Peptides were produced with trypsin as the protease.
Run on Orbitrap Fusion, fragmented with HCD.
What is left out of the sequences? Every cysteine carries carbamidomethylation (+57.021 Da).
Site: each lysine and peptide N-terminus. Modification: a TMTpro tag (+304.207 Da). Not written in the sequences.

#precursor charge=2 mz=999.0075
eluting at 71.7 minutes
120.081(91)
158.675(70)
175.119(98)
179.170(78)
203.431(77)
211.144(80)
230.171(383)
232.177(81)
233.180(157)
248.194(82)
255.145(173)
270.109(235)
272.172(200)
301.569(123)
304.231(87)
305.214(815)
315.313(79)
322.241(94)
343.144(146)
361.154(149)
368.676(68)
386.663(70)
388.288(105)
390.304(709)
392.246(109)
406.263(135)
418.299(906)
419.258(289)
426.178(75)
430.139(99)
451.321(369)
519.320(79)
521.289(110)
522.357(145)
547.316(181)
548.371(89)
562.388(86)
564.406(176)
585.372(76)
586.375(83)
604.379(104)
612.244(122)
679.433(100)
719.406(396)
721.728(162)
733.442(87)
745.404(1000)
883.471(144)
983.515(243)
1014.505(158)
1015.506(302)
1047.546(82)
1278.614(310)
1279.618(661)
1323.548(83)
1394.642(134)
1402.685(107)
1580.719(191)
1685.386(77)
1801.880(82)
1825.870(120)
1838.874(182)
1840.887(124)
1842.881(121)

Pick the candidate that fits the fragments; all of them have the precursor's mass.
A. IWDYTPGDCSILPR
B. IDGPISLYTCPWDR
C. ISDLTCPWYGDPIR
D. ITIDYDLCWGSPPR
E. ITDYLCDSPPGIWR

IWDYTPGDCSILPR, labeled A.

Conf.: near certain, 99%
Fragment matches:
y1: 175.119
y2: 272.172
y5: 585.372
y6: 745.404
y9: 1014.505
y11: 1278.614
b1: 418.299
b2: 604.379
b3: 719.406
b5: 983.515
y2-NH3: 255.145
b9-H2O: 1394.642
a1: 390.304
PGD internal: 270.109
CSI-H2O internal: 343.144
CSI internal: 361.154
PGDC internal: 430.139
intact tag: 305.214